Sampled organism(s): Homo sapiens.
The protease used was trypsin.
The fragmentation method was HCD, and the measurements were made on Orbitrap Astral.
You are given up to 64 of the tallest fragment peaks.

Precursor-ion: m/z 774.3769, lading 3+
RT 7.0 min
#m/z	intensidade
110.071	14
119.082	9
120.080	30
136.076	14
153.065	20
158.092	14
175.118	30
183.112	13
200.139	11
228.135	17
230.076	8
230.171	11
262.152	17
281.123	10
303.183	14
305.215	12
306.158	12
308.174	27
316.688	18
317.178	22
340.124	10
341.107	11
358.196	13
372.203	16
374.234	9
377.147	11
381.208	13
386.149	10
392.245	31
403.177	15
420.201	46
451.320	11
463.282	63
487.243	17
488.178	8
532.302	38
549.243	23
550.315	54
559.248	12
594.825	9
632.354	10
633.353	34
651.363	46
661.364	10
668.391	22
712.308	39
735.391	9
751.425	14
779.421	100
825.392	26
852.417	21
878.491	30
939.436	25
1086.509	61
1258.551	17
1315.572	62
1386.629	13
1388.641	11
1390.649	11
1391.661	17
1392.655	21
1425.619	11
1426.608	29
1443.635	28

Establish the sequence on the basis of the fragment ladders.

Precursor m/z 774.3769 at 3+ works out to 2320.109 Da neutral mass.

y ions, from the C-terminus, starting at water plus a proton (19.018):
y1 175.118: +156.100 = R
y2 306.158: +131.040 = M
y3 420.201: +114.043 = N
y4 549.243: +129.042 = E
y5 712.308: +163.065 = Y
y6 825.392: +113.084 = L/I
y7 939.436: +114.044 = N
y8 1086.509: +147.073 = F
y10 1258.551: +172.042 = possibly D + G (order not shown)
y11 1315.572: +57.021 = G
y12 1443.635: +128.063 = Q
From the last y ion to the whole peptide (MH+): 877.48 = residues not identified by this step

b series, read from the N-terminus, starting from a proton (1.007):
b1 392.245: +391.238 = S with the terminal +304.21
b2 463.282: +71.037 = A
b3 550.315: +87.033 = S
b4 651.363: +101.048 = T
b5 779.421: +128.058 = Q
b6 878.491: +99.070 = V

So far the sequence reads (tmtpro)-SASTQVQG[gap 172.042]FNLYENMR, with masses in place of the unread parts. Leu and Ile weigh the same, so both are written L.

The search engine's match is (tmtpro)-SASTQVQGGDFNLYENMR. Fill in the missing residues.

172.042 Da is GD, whose residues add up to 172.048.
Whole peptide: calculated 2320.108 Da, measured 2320.109.

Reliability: 99%
Peak annotations: 120.08 imm. F, 136.08 imm. Y, 158.09 y1-NH3, 175.12 y1, 200.14 int. QV-CO, 228.14 int. QV, 230.08 int. GGD, 305.22 whole tag, 306.16 y2, 377.15 int. DFN, 392.25 b1, 403.18 y3-NH3, 420.20 y3, 463.28 b2, 532.30 b3-H2O, 549.24 y4, 550.32 b3, 633.35 b4-H2O, 651.36 b4, 712.31 y5, 751.43 a5, 779.42 b5, 825.39 y6, 878.49 b6, 939.44 y7, 1086.51 y8, 1258.55 y10, 1315.57 y11, 1425.62 y12-H2O, 1426.61 y12-NH3, 1443.64 y12